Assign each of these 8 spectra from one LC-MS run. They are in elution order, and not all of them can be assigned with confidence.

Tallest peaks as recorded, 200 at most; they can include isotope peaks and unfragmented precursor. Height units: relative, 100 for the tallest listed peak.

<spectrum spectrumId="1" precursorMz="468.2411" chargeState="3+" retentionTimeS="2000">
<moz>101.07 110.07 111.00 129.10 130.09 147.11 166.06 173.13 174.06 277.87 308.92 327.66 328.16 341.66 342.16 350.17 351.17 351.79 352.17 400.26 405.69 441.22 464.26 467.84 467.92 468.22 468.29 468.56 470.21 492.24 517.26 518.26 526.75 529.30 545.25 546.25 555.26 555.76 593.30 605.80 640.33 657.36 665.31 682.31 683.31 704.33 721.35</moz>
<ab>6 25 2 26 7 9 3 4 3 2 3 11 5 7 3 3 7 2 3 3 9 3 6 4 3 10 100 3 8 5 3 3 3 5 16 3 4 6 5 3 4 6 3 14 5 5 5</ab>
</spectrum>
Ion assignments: no assignments
Putative peptide: none found
Several fragments fit a peptide of similar m/z: GREMAHQELGM[+15.9949]K, 3+, precursor 468.22. Ions: 147.11: y1, 351.17: y3, 464.26: y4, 545.25: b5, 593.30: y5, 682.31: b6, 721.35: y6

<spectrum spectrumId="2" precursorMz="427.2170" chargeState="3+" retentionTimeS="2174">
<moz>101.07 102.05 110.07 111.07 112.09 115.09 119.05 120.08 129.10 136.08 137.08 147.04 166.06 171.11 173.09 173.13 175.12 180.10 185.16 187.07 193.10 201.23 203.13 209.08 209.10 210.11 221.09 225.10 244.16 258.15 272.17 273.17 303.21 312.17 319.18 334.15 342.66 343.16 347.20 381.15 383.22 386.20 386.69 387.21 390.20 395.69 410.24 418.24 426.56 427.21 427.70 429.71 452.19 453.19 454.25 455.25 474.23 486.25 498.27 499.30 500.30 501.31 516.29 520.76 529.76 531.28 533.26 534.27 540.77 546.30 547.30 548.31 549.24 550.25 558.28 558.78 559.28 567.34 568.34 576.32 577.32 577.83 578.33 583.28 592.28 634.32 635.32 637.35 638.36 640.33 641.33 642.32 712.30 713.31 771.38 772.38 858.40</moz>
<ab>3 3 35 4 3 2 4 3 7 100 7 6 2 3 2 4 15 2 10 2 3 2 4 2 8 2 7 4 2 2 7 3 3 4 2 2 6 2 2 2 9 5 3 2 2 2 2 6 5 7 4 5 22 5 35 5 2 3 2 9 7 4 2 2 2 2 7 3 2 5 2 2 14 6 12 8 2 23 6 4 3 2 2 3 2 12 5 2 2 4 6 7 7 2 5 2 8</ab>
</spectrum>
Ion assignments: no assignments
Putative peptide: no peptide assigned

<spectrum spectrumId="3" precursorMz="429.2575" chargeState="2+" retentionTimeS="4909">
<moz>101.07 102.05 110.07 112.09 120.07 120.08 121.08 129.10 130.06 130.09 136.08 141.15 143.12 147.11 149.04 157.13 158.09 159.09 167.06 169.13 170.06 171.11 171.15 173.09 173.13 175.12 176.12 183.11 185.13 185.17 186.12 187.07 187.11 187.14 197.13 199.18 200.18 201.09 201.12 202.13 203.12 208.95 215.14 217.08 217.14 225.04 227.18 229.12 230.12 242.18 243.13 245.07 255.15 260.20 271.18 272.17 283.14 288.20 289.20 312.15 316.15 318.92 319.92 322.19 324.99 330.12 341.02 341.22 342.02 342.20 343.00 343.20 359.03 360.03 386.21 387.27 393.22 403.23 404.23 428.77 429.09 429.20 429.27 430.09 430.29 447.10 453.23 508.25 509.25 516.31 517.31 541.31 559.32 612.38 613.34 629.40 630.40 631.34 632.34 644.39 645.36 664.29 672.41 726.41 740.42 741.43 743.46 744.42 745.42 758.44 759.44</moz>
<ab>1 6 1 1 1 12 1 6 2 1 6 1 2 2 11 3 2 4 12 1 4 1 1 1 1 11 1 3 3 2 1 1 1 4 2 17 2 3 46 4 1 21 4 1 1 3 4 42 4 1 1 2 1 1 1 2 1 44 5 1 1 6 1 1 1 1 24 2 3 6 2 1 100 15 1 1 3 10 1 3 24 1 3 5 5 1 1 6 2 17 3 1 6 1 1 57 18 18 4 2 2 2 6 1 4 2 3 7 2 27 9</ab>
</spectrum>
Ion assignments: 175.12: y1, 288.20: y2, 403.23: y3, 516.31: y4, 629.40: y5, 758.44: y6, 229.12: b2, 342.20: b3, 158.09: y1-NH3, 271.18: y2-NH3, 612.38: y5-NH3, 740.42: y6-H2O, 201.12: a2, 199.18: internal-LI-CO, 215.14: internal-EL-CO, 227.18: internal-LI, 243.13: internal-EL, 102.05: Imm-E, 112.09: Imm-R-NH3, 176.12: y1 M+1, 200.18: internal-LI-CO M+1, 202.13: a2 M+1, 230.12: b2 M+1, 289.20: y2 M+1, 343.20: b3 M+1, 404.23: y3 M+1, 517.31: y4 M+1, 630.40: y5 M+1, 759.44: y6 M+1
Putative peptide: VELIDLR
Posterior probability: 65%
Also possible: VELLDIR (30%)

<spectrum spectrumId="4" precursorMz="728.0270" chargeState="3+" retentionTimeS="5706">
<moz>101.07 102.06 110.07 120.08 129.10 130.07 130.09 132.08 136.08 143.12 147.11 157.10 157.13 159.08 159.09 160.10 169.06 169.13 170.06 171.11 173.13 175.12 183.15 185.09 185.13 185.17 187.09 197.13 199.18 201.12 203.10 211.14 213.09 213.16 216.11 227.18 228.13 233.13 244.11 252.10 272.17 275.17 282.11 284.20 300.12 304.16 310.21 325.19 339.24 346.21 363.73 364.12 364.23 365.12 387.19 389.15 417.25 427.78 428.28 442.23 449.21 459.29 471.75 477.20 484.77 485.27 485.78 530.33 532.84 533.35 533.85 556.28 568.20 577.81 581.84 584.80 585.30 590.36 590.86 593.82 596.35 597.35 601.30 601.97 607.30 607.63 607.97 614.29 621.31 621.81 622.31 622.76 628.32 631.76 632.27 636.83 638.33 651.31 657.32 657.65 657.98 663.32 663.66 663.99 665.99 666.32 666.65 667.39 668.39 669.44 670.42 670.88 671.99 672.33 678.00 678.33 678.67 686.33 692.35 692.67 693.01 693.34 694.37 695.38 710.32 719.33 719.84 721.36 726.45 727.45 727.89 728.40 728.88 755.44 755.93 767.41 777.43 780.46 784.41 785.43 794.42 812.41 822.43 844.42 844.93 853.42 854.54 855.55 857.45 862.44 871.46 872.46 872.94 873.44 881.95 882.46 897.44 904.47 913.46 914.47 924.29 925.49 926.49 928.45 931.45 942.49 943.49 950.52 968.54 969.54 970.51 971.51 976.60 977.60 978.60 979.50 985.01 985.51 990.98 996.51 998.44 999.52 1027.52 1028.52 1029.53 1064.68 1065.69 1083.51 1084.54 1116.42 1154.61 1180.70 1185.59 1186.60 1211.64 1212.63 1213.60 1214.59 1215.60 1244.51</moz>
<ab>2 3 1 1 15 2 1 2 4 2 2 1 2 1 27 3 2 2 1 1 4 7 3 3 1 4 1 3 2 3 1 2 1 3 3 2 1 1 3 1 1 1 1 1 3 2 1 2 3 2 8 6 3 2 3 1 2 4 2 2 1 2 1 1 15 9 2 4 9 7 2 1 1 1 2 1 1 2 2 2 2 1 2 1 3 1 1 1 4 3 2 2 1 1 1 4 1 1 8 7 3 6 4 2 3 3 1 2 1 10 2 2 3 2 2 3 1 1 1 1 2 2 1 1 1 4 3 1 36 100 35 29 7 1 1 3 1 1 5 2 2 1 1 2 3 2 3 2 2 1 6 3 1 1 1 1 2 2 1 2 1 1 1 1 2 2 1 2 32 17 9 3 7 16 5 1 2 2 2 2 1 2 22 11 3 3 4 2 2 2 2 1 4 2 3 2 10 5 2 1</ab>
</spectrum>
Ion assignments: no assignments
Putative peptide: no peptide assigned
Several fragments fit a peptide of similar m/z: VGRENIDSVGWPSDPILAGAK, 3+, precursor 727.72. Ions: 147.11: y1, 157.10: b2, 275.17: y3, 346.21: y4, 459.29: y5, 556.28: b5, 968.54: y10, 1027.52: b10, 1211.64: y12, 1213.60: b11

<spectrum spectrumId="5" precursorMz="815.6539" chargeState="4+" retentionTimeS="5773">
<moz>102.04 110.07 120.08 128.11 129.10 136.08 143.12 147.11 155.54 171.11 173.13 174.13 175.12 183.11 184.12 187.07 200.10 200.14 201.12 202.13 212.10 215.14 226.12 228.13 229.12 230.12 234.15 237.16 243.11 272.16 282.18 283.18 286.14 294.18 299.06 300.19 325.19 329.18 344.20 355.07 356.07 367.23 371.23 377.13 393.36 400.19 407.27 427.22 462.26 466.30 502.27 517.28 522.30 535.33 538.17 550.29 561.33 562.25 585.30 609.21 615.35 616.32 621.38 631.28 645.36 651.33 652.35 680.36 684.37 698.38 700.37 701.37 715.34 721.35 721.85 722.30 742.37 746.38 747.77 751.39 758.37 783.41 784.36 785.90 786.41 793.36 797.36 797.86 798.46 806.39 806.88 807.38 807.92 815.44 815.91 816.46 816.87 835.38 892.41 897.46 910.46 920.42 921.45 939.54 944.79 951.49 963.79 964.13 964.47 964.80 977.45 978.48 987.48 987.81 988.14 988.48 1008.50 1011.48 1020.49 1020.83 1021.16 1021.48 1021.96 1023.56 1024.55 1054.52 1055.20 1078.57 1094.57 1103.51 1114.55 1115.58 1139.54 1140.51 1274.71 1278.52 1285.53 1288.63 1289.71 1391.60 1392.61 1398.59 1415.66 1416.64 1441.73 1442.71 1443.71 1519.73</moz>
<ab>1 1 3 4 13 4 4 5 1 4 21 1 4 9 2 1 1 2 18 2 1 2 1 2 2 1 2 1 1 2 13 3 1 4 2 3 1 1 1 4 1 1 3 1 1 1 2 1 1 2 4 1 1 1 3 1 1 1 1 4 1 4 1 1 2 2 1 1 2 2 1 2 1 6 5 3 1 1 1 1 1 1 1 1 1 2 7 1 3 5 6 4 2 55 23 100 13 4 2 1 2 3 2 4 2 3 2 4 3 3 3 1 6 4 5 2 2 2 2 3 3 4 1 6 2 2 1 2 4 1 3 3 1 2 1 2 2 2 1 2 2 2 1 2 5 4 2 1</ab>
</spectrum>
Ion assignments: 147.11: y1, 294.18: y2, 407.27: y3, 535.33: y4, 939.54: y8, 550.29: y9²⁺, 1441.73: y12, 721.35: y12²⁺, 1078.57: y18²⁺, 944.79: y24³⁺, 963.79: y25³⁺, 987.48: y26³⁺, 1020.49: y27³⁺, 201.12: b2, 300.19: b3, 371.23: b4, 129.10: y1-H2O, 183.11: b2-H2O, 282.18: b3-H2O, 173.13: a2, 228.13: internal-VAG, 272.16: internal-TVA, 110.07: Imm-H, 120.08: Imm-F, 174.13: a2 M+1, 184.12: b2-H2O M+1, 202.13: b2 M+1, 283.18: b3-H2O M+1, 721.85: y12²⁺ M+1, 964.13: y25³⁺ M+1, 964.47: y25³⁺ M+2, 964.80: y25³⁺ M+3, 987.81: y26³⁺ M+1, 988.14: y26³⁺ M+2, 988.48: y26³⁺ M+3
Putative peptide: VTVAGDDTDDDRVFALKPMNC[+57.0215]PGHIQIFK
Posterior probability: 90%
Mass error: +1.9 ppm

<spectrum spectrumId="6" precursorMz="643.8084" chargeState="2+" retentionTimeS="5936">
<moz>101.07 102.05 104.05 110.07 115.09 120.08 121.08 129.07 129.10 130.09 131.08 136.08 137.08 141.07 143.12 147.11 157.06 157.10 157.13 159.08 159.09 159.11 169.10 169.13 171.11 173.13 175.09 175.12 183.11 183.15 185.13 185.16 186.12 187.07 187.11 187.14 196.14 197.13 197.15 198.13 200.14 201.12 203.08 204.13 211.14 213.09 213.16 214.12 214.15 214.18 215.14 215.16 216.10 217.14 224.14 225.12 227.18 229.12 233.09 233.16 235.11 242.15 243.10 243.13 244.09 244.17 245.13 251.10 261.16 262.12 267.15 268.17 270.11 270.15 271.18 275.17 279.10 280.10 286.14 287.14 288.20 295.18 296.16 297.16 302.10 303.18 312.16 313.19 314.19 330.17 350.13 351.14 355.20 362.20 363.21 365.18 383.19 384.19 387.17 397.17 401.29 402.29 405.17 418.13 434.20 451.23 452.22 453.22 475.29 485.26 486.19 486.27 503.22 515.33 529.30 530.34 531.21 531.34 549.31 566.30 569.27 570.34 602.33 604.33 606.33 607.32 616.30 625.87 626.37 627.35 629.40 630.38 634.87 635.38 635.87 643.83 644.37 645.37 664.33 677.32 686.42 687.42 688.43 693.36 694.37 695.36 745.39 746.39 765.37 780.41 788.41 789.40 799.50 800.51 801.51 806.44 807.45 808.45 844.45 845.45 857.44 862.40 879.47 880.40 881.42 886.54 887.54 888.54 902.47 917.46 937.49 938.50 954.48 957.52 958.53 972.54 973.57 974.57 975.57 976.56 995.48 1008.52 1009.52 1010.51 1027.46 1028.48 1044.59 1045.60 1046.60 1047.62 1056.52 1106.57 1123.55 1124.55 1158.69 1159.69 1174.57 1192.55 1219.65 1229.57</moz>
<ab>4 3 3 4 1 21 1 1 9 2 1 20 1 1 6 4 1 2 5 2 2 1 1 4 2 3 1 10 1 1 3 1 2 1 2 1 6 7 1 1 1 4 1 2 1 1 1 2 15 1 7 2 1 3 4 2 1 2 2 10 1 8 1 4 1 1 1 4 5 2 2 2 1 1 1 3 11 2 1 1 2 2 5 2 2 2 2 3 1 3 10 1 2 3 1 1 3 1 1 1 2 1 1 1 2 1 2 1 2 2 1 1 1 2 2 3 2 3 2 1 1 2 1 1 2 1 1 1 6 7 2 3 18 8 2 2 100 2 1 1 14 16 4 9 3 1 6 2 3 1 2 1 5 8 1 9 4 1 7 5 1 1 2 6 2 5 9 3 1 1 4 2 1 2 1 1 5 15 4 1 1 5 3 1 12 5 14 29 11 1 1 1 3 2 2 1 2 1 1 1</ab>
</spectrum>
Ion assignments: 147.11: y1, 204.13: y2, 275.17: y3, 362.20: y4, 475.29: y5, 606.33: y6, 693.36: y7, 806.44: y8, 937.49: y9, 1008.52: y10, 1123.55: y11, 279.10: b2, 350.13: b3, 129.10: y1-H2O, 130.09: y1-NH3, 186.12: y2-H2O, 187.11: y2-NH3, 251.10: a2, 104.05: Imm-M, 136.08: Imm-Y, 137.08: Imm-Y M+1, 280.10: b2 M+1, 351.14: b3 M+1, 363.21: y4 M+1, 807.45: y8 M+1, 808.45: y8 M+2, 1009.52: y10 M+1, 1010.51: y10 M+2, 1124.55: y11 M+1
Putative peptide: YDAMLSMLSAGK
Posterior probability: 95%
Mass error: -1.9 ppm
Probable co-eluting peptide: QLASSLGVELLR, 2+, precursor 643.38. Ions: 175.12: y1, 242.15: b2, 288.20: y2, 313.19: b3, 401.29: y3, 629.40: y5, 686.42: y6, 799.50: y7, 886.54: y8, 973.57: y9

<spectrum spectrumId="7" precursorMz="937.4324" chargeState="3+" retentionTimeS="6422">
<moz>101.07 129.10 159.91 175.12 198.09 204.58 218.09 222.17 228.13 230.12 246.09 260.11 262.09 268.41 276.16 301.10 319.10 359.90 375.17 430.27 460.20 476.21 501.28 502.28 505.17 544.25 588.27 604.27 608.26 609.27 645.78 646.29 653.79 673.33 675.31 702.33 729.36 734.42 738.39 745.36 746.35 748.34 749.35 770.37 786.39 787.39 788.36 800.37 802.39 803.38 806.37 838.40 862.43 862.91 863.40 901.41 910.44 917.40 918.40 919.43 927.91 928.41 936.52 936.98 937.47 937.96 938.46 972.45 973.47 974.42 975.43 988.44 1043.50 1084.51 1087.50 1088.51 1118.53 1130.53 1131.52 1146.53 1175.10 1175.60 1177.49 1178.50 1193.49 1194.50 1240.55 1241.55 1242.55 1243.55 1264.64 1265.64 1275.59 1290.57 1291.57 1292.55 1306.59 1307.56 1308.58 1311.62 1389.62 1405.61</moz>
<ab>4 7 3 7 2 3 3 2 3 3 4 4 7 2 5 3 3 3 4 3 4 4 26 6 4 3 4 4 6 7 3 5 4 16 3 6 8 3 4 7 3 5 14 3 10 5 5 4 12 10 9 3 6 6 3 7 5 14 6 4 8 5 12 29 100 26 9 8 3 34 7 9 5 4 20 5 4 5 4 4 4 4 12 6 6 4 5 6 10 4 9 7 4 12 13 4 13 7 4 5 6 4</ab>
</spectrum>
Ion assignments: no assignments
Putative peptide: unassigned
Several fragments fit a peptide of similar m/z: AGGPALYAHAC[+57.0215]ELADNLIGEDPNDTAR, 3+, precursor 937.77. Ions: 175.12: y1, 788.36: y7, 917.40: y8, 974.42: y9, 1087.50: y10, 1311.62: b13

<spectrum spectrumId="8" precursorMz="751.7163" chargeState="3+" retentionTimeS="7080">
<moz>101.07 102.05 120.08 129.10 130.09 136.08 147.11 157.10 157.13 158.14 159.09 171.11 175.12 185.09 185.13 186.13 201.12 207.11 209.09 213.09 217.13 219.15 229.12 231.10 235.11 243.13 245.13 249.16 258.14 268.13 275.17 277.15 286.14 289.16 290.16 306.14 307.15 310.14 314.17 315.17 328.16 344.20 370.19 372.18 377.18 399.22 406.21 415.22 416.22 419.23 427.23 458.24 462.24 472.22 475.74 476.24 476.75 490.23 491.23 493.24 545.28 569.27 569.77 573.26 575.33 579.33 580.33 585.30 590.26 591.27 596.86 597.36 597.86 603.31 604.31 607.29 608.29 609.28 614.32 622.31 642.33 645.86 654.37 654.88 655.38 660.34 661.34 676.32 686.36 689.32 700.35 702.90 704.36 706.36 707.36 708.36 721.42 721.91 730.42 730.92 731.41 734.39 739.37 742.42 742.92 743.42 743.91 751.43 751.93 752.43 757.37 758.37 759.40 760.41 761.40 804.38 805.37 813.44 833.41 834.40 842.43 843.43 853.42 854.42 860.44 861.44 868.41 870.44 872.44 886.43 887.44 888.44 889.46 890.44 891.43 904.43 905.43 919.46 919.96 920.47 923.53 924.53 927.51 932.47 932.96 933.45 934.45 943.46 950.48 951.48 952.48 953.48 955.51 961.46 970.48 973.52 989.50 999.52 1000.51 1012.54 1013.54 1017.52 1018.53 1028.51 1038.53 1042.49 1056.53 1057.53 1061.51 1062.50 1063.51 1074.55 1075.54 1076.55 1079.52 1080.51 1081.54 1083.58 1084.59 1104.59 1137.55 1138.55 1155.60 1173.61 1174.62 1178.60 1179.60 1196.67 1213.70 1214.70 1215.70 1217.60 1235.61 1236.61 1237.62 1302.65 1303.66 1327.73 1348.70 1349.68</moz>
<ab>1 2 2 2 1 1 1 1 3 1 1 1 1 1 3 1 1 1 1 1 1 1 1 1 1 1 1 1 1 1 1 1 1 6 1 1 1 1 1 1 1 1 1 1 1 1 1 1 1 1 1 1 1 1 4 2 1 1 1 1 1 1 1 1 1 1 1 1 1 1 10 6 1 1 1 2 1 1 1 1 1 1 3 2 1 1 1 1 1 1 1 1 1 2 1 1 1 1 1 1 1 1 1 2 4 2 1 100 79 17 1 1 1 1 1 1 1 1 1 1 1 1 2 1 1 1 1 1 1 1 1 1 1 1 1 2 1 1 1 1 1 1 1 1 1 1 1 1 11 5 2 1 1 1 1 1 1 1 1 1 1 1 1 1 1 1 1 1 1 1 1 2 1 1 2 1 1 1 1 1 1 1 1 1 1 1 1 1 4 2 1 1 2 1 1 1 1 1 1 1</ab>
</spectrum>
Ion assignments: no assignments
Putative peptide: unassigned

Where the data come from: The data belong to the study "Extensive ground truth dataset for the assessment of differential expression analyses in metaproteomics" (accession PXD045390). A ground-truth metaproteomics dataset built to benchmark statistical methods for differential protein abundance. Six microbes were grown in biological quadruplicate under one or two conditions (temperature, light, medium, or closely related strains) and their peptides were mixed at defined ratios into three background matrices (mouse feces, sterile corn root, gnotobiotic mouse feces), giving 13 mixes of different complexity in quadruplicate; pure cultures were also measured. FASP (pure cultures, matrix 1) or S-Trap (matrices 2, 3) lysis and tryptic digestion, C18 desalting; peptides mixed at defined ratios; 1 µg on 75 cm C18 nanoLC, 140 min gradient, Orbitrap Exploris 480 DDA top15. Cleavage enzyme: trypsin. Instrument: Orbitrap Exploris 480 (fragmentation by HCD).